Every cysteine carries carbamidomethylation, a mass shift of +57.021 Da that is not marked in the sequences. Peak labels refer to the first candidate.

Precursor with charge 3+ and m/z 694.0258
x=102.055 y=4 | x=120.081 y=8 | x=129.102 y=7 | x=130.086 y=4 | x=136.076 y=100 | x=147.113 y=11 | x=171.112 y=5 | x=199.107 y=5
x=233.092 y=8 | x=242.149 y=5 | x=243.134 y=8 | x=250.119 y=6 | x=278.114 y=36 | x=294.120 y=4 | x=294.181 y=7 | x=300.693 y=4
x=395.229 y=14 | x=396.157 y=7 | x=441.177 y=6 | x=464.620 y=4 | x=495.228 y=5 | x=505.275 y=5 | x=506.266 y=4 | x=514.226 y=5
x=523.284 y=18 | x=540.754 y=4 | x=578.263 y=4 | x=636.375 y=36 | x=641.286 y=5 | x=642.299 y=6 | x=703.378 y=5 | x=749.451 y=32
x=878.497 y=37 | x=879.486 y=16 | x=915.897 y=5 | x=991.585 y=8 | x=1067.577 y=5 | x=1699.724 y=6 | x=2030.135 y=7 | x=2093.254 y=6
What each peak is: y1 147.113; y2 294.181; y3 395.229; y4 523.284; y5 636.375; y6 749.451; y7 878.497; y8 991.585; b2 278.114; b3 441.177; b5 641.286; y1-H2O 129.102; y1-NH3 130.086; y4-H2O 505.275; y4-NH3 506.266; a2 250.119; internal-TP-CO 171.112; internal-TP 199.107; internal-IQ 242.149; internal-LE 243.134; imm E 102.055; imm F 120.081; imm Y 136.076
First choice: YNYVTPTSYLELIQTFK
Match confidence: 99%
Mods: none; Calculated mass: 2079.0565 Da; Error: -0.4 ppm; Matched intensity: 79%; Cleavages seen: 11 of 16; Source protein: Dynein axonemal heavy chain 7 (Dhc36C, A0A6H2EJG3); Residues: 2543-2559; Species: Drosophila melanogaster; Residues the ladder does not order: Y1-N2, V4-T5, P6-Y9

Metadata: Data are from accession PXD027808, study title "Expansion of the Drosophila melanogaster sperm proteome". Organism(s): Drosophila melanogaster. Sample details: strain: w1118; material: sperm from seminal vesicles; time: 7 days old; medium: cornmeal medium. For digestion, trypsin was used. The measurements were made on Q Exactive.